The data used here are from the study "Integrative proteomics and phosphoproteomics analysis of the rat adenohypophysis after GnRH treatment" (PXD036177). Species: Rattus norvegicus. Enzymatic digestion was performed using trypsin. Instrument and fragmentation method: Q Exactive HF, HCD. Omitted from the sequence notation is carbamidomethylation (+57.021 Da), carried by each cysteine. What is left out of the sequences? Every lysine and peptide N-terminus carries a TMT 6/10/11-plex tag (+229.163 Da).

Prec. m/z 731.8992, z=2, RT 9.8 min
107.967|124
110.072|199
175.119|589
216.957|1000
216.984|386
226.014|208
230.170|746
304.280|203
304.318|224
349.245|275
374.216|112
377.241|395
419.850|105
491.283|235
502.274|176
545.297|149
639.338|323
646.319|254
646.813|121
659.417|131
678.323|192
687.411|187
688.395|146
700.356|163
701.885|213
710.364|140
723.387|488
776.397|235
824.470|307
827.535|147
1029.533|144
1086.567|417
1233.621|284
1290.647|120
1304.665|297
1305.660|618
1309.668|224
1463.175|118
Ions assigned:
175.119 → y1
374.216 → y3
502.274 → y4
639.338 → y5
776.397 → y6
1029.533 → y9
1086.567 → y10
377.241 → b1
491.283 → b3
687.411 → b5
824.470 → b6
545.297 → b8(2+)
349.245 → a1
659.417 → a5
723.387 → p-NH3(2+)
110.072 → Imm-H
230.170 → tag ion
Top hit: FGGPVHHQAQR
Match probability: 99%
Formula: C62[13C]4H100N21[15N]O16; Calculated monoisotopic mass: 1461.7792 Da; Error: +3.2 ppm; Source protein: ELAV-like protein 1 (Elavl1, B5DF91); Residues the ladder does not order: P4-V5, A9-Q10